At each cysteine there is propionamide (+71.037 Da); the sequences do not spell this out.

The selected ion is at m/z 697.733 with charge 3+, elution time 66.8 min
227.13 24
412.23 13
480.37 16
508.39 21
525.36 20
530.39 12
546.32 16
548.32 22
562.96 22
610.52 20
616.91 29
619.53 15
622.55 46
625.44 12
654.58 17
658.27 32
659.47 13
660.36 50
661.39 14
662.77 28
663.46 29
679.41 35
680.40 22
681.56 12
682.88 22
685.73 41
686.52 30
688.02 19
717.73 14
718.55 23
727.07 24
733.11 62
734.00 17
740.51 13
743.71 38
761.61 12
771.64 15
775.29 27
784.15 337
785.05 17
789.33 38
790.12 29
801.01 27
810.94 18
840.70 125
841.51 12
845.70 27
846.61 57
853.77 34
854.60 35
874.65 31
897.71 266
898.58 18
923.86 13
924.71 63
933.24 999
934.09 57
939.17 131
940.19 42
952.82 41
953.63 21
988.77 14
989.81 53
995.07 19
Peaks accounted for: 227.13 [b2], 508.39 [b5-NH3], 562.96 [y10²⁺], 658.27 [y6], 727.07 [y13²⁺], 784.15 [y14²⁺], 840.70 [y15²⁺], 854.60 [b8], 897.71 [y16²⁺], 933.24 [y17²⁺], 989.81 [y18²⁺]
Peptide: LLANINQSLSHEIVAEVLK - near certain, 99%
Modifications: none; Formula: C93H159N25O29; Monoisotopic mass: 2090.1736 Da; Cleavages seen: 9 of 18; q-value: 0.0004

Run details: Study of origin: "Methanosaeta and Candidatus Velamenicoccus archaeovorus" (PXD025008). Conditions of this sample: run type: fraction series; organism: Methanosaeta and Candidatus Velamenicoccus archaeovorus (enrichment culture); material: cells; medium: methanogenic medium with limonene as carbon source; extract: 10 000 S pellet (10kS cells); fraction: gel slice 04. Cleaved with trypsin. Which instrument and fragmentation? LTQ Orbitrap Velos and CID. Fragment tolerance: 0.5 m/z.